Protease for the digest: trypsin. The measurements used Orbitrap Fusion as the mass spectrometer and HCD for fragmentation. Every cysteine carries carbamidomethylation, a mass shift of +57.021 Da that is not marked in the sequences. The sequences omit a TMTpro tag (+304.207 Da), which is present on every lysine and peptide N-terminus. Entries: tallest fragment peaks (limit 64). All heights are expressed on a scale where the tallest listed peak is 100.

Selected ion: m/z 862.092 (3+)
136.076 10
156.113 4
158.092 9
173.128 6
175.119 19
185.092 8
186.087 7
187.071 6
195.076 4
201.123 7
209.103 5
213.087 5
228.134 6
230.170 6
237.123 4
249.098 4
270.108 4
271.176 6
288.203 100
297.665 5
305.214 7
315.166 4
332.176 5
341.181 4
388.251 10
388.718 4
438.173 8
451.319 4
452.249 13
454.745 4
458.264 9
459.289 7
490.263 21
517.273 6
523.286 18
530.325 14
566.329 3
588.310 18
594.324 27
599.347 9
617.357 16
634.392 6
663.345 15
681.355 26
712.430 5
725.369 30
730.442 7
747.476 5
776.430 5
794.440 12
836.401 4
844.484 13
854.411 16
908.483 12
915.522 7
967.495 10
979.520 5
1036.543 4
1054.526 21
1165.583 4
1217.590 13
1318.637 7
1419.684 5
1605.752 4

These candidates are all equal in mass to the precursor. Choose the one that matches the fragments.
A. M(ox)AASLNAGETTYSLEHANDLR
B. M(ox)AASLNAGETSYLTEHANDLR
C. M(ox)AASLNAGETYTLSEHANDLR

M(ox)AASLNAGETTYSLEHANDLR, choice A.

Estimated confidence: 99%
Peak identities:
175.119 y_1
288.203 y_2
517.273 y_4
588.310 y_5
725.369 y_6
854.411 y_7
967.495 y_8
1054.526 y_9
1217.590 y_10
1318.637 y_11
1419.684 y_12
1605.752 y_14
452.249 b_1
523.286 b_2
594.324 b_3
681.355 b_4
794.440 b_5
908.483 b_6
979.520 b_7
1036.543 b_8
1165.583 b_9
158.092 y_1-NH3
271.176 y_2-NH3
836.401 y_7-H2O
459.289 b_2-CH4SO
530.325 b_3-CH4SO
617.357 b_4-CH4SO
663.345 b_4-H2O
730.442 b_5-CH4SO
776.430 b_5-H2O
844.484 b_6-CH4SO
915.522 b_7-CH4SO
566.329 a_3
173.128 int(SL-CO)
186.087 int(NA)
187.071 int(GE)
201.123 int(SL)
209.103 int(HA)
228.134 int(LN)
315.166 int(SLN)
438.173 int(HAND)
136.076 imm(Y)
305.214 tag ion